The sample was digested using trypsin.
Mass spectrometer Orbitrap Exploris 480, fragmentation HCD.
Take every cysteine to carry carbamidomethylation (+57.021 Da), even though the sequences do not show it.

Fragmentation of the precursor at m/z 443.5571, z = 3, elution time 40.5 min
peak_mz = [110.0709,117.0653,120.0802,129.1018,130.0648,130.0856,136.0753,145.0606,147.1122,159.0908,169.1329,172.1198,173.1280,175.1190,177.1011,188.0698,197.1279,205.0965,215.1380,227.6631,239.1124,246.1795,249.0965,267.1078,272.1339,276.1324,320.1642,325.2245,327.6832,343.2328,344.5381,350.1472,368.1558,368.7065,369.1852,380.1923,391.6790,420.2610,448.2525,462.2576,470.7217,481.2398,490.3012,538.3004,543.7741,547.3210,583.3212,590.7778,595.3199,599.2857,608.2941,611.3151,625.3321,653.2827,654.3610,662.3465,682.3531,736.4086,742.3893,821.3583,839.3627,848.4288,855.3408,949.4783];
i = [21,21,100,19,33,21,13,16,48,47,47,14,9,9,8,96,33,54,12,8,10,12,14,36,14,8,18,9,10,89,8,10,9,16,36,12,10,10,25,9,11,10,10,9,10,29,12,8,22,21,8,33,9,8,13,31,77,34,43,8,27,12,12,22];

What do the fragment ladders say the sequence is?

Precursor (3+) at m/z 443.5571: neutral mass 1327.649 Da.

y ladder as read from the C-terminus, with water plus a proton (19.018) as the base:
y1 147.1122: +128.0944 = K
y2 246.1795: +99.0673 = V
y3 343.2328: +97.0533 = P
y4 490.3012: +147.0684 = F
y5 547.3210: +57.0198 = G
y6 662.3465: +115.0255 = D
y7 848.4288: +186.0823 = W
y8 949.4783: +101.0495 = T
The whole peptide (MH+) lies 379.18 above the last y ion, matching residues left unassigned

The b ladder begins at 1.007 (a proton) and is read from the N-terminus:
b(n) 380.1923: +379.1850 = residues left unassigned
b(n) 481.2398: +101.0475 = T
b(n) 839.3627: +358.1229 = residues left unassigned

What the steps support is <379.1850>TWDGFPVK; they leave the rest open.

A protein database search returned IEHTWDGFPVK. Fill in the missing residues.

379.1850 = IEH (calculated 379.186)
Whole peptide: calculated 1327.656 Da, measured 1327.649.

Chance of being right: 0.99
Assigned peaks: 110.0709 [imm. H]; 120.0802 [imm. F]; 129.1018 [y1-H2O]; 130.0856 [y1-NH3]; 147.1122 [y1]; 159.0908 [imm. W]; 172.1198 [y3++]; 215.1380 [a2]; 246.1795 [y2]; 325.2245 [y3-H2O]; 343.2328 [y3]; 350.1472 [internal EHT-H2O]; 368.1558 [internal EHT]; 380.1923 [b3]; 391.6790 [b6++]; 481.2398 [b4]; 490.3012 [y4]; 543.7741 [y9++]; 547.3210 [y5]; 599.2857 [y10-H2O++]; 608.2941 [y10++]; 662.3465 [y6]; 821.3583 [b7-H2O]; 839.3627 [b7]; 848.4288 [y7]; 949.4783 [y8]